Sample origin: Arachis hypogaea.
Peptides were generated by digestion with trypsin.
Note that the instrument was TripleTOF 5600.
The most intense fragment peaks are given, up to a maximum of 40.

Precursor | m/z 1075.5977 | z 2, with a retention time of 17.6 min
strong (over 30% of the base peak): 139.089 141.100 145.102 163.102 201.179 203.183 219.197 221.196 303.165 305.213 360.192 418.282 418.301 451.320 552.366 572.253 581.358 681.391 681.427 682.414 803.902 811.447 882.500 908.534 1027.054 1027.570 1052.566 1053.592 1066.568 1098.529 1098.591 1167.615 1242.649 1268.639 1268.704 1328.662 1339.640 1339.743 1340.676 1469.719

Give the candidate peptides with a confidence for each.
- (+304.21)-LYTEATDGSNIETK(+304.21): 0.99

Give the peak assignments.
451.320,y1+
552.366,y2+
908.534,y5+
1167.615,y8+
1268.639,y9+
418.301,b1+
581.358,b2+
682.414,b3+
811.447,b4+
882.500,b5+
1469.719,b11+
1339.640,b10-NH3+
1066.568,precursor-H2O++
305.213,intact tag

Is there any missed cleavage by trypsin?
None were missed.